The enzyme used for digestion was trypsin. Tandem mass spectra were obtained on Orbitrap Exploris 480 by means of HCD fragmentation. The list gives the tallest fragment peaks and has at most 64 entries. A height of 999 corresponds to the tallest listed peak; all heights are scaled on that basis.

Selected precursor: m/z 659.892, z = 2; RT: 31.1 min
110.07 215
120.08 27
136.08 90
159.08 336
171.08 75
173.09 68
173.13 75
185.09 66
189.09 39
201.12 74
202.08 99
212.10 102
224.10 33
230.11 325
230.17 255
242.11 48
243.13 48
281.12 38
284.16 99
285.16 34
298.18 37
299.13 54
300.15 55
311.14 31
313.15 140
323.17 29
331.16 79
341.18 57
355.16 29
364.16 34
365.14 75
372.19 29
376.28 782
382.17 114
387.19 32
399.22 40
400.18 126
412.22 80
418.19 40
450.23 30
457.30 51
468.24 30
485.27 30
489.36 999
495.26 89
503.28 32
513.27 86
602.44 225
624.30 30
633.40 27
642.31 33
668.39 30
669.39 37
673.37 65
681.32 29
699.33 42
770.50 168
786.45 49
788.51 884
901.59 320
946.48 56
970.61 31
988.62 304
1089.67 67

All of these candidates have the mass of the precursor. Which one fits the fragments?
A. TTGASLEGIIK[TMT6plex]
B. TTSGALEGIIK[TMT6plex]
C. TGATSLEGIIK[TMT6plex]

The peptide is TGATSLEGIIK[TMT6plex] (C). Totals of matched b and y ions: 8 for A, 6 for B and 11 for C.

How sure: 99%
Labelled peaks:
159.08 b2
171.08 int TS-H2O
173.09 int AT
173.13 int SL-CO
189.09 int TS
201.12 int SL
212.10 b3-H2O
230.11 b3
230.17 tag ion
243.13 int LE
300.15 int LEG
313.15 b4-H2O
331.16 b4
376.28 y1
387.19 int SLEG
400.18 b5-H2O
418.19 b5
489.36 y2
513.27 b6-H2O
602.44 y3
642.31 b7-H2O
699.33 b8-H2O
770.50 y5-H2O
788.51 y5
901.59 y6
970.61 y7-H2O
988.62 y7
1089.67 y8